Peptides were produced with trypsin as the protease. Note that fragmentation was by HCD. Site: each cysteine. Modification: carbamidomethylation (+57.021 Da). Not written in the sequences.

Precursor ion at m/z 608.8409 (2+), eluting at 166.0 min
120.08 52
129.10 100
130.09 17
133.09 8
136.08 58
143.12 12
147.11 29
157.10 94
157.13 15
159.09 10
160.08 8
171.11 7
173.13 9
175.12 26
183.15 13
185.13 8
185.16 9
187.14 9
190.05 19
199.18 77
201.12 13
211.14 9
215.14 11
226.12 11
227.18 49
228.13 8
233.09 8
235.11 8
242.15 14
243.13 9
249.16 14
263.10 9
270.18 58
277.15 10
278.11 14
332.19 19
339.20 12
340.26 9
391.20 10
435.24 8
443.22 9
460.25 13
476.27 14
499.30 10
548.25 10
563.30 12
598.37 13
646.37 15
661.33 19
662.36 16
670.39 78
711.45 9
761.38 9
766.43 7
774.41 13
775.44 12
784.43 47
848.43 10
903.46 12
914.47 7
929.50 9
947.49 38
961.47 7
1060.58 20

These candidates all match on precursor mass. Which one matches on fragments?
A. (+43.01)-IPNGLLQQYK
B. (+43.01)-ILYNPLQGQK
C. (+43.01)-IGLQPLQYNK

The answer is (+43.01)-ILYNPLQGQK, option B. How many b and y ions match? 3 for A, 9 for B and 3 for C.

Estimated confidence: probable
Labelled peaks: 147.11 (y1) | 332.19 (y3) | 460.25 (y4) | 670.39 (y6) | 784.43 (y7) | 947.49 (y8) | 1060.58 (y9) | 157.10 (b1) | 270.18 (b2) | 130.09 (y1-NH3) | 443.22 (y4-NH3) | 129.10 (a1) | 183.15 (internal-PL-CO) | 211.14 (internal-PL) | 242.15 (internal-LQ) | 249.16 (internal-LY-CO) | 277.15 (internal-LY) | 278.11 (internal-YN) | 339.20 (internal-PLQ) | 391.20 (internal-LYN) | 136.08 (immonium Y)